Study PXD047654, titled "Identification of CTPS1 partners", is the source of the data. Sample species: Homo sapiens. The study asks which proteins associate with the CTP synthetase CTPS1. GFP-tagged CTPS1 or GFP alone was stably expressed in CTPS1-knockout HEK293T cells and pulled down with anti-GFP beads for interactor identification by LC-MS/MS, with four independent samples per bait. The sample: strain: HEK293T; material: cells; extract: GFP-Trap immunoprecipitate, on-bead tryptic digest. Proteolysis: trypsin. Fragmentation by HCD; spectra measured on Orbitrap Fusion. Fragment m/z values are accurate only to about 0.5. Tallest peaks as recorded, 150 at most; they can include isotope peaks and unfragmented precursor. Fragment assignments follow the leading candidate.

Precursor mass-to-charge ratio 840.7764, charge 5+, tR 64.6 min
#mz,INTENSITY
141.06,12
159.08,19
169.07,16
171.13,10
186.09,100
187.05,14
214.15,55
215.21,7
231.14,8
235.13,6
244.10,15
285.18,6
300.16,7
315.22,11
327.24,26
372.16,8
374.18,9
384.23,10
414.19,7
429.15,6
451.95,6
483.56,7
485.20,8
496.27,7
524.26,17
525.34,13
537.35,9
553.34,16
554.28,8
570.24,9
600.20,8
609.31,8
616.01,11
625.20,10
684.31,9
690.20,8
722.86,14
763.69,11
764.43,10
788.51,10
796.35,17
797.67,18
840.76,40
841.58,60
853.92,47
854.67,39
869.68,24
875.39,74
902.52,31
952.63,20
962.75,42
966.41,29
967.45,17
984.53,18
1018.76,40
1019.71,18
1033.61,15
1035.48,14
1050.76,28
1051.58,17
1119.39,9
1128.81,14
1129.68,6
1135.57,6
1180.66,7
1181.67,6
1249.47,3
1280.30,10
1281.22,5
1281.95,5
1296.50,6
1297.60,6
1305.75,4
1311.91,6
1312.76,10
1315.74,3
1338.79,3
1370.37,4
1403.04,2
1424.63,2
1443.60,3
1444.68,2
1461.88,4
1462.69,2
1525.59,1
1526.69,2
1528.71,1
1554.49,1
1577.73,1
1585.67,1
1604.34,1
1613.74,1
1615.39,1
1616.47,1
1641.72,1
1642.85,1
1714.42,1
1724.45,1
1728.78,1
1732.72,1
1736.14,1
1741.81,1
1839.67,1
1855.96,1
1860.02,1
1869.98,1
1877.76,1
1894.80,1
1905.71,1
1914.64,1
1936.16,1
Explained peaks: 496.27 -> y4 | 684.31 -> y6 | 966.41 -> y9 | 609.31 -> y11^2 | 1443.60 -> y13 | 952.63 -> y17^2 | 1050.76 -> y19^2 | 1119.39 -> y20^2 | 875.39 -> y24^3 | 962.75 -> y26^3 | 214.15 -> b2 | 327.24 -> b3 | 384.23 -> b4 | 570.24 -> b5 | 1315.74 -> b12 | 1577.73 -> b14 | 1305.75 -> b24^2 | 796.35 -> b7-NH3 | 1297.60 -> b12-H2O | 186.09 -> a2 | 553.34 -> y5 or b5-NH3 | 159.08 -> imm W | 967.45 -> y9 isotope
Ranking:
1. NVLGWQDANSTEFDPTTSHPVVVDM(ox)PEHNPGQMGGTM(diox)R (moderate)
Precursor neutral mass: 4198.846 Da